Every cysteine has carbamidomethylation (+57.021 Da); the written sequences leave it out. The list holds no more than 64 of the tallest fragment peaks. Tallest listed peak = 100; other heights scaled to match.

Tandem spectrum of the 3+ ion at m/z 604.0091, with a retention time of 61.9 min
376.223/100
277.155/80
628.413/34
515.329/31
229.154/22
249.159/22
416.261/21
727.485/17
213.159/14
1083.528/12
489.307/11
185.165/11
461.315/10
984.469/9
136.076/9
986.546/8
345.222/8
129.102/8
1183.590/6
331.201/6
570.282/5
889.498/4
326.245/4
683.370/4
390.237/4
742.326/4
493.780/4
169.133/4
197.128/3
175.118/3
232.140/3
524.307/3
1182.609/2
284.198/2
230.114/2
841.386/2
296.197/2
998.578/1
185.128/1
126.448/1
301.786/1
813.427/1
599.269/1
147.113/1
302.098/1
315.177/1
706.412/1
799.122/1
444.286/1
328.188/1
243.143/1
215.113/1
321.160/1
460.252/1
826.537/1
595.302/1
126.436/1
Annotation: y1 175.118; y2 232.140; y3 345.222; y4 416.261; y5 515.329; y6 628.413; y7 727.485; y8 826.537; b3 243.143; b6 570.282; b7 683.370; b10 984.469; b11 1083.528; b12 1182.609; y2-NH3 215.113; internal-LVA 284.198; internal-EGD 302.098
Peptide: GGKPETLEGDVVLVAIGR
Confidence: 0.99
Chemical formula: C79H136N22O26
Calculated monoisotopic mass: 1808.9996 Da
Error: +3.2 ppm
Intensity explained: 30%
Species: Sordaria macrospora
Order not shown by the fragments: G1-K3, P4-T6, E8-D10

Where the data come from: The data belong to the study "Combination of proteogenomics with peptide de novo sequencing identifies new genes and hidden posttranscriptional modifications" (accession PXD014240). The material is from Sordaria macrospora. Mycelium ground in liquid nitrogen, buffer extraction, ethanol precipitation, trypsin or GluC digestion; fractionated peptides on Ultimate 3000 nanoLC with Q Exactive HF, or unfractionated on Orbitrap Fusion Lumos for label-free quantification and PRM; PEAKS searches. Experimental condition: strain: R19027 (wild type); genotype: wild type; genome: PRJNA391581; material: mycelium; time: 7 days; medium: BMM liquid medium; method: trypsin digestion, pH 8. enzyme=trypsin.